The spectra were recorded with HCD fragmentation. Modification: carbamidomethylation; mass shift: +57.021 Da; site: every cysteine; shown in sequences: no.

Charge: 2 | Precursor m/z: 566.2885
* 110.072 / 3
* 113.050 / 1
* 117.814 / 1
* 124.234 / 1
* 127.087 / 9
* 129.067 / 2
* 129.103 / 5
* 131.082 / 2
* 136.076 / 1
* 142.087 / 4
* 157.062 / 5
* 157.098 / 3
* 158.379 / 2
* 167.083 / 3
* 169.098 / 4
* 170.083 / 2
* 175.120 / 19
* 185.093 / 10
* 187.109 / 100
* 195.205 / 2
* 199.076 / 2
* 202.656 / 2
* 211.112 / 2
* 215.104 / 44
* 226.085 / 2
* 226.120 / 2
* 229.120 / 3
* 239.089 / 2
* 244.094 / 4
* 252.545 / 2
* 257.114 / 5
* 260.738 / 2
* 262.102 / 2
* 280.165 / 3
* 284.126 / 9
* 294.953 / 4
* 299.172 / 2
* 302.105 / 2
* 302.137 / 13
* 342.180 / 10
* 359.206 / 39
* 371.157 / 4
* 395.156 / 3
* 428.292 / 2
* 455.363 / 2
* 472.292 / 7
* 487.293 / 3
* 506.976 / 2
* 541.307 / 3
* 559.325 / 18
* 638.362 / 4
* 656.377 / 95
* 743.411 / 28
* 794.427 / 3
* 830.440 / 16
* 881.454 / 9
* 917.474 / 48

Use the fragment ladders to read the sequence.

The precursor at m/z 566.2885 with charge 2+ has a neutral mass of 1130.562 Da.

y series, reading in from the C-terminus, initial value water plus a proton (19.018):
y1 175.120: +156.102 = R
y3 359.206: +184.086 = a gap that could be P + S
y4 472.292: +113.086 = L/I
y5 559.325: +87.033 = S
y6 656.377: +97.052 = P
y7 743.411: +87.034 = S
y8 830.440: +87.029 = S
y9 917.474: +87.034 = S
MH+ exceeds the last y ion by 214.10, corresponding to a gap that could be D + V

The b series goes from the N-terminus, and its starting value is a proton (1.007):
b2 215.104: +214.097 = a gap that could be D + V
b3 302.137: +87.033 = S

What the steps support is [gap 214.097]SSSPSL[gap 184.086]R; they leave the rest open. Mass does not tell L from I, so L stands for either.

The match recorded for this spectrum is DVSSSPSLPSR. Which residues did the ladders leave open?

Gap 214.097 -> DV (214.095)
Gap 184.086 -> PS (184.085)
Whole peptide: calculated 1130.557 Da, measured 1130.562.

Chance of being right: 0.99
Ions assigned:
m/z 175.120: y1
m/z 359.206: y3
m/z 472.292: y4
m/z 559.325: y5
m/z 280.165: y5++
m/z 656.377: y6
m/z 743.411: y7
m/z 830.440: y8
m/z 917.474: y9
m/z 215.104: b2
m/z 302.137: b3
m/z 342.180: y3-NH3
m/z 541.307: y5-H2O
m/z 638.362: y6-H2O
m/z 284.126: b3-H2O
m/z 371.157: b4-H2O
m/z 187.109: a2
m/z 157.098: internal SP-CO
m/z 167.083: internal SP-H2O
m/z 185.093: internal SP